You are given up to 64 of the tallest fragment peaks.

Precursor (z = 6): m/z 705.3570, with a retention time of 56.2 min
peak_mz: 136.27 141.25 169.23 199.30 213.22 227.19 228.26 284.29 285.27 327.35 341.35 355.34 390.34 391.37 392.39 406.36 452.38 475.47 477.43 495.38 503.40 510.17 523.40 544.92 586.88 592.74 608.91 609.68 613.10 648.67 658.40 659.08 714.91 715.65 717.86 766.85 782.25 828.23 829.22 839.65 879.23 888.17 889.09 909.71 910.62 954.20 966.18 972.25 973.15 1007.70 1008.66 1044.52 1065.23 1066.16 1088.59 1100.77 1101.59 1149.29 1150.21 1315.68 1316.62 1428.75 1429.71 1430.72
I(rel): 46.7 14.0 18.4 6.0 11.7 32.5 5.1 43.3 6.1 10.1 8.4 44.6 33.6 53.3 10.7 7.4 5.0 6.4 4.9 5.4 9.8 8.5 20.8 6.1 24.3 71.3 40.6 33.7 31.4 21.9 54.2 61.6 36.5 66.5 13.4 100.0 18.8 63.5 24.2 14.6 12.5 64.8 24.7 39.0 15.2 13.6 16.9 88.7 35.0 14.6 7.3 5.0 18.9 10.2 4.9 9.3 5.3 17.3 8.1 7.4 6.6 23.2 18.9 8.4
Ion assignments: y3 at 391.37, y9 at 1044.52, y13^2+ at 717.86, y14^2+ at 782.25, y15^2+ at 839.65, y16^2+ at 888.17, y18^2+ at 972.25, y19^2+ at 1007.70, y20^2+ at 1065.23, y21^2+ at 1100.77, y22^2+ at 1149.29, y22^3+ at 766.85, b5 at 510.17, b11 at 1088.59, b11^2+ at 544.92, b12^2+ at 608.91, b13^2+ at 658.40, b14 at 1428.75, b14^2+ at 714.91, b16^2+ at 828.23, b17^2+ at 909.71, b18^2+ at 966.18, imm. Y at 136.27, y3 iso1 at 392.39, b14 iso1 at 1429.71
Top candidate: SLHTASPSHGIQVLPEYLPADAPAPDQTDSSGQKKPDPFK
Estimated probability: 0.99
Modifications: none
Explained intensity: 50%
Bonds covered: 18 of 39
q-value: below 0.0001
Taxon: Mus musculus
Neutral mass: 4226.098 Da

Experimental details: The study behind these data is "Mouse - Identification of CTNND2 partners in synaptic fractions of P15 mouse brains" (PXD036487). The specimen is from Mus musculus. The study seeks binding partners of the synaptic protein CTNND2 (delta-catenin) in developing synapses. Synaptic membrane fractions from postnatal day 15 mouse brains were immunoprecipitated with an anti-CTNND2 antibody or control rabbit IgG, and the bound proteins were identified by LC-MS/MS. Peptides were produced with trypsin as the protease. Precursors were fragmented using HCD; instrument: Orbitrap Fusion. The fragment scans are low resolution (about ±0.5 m/z).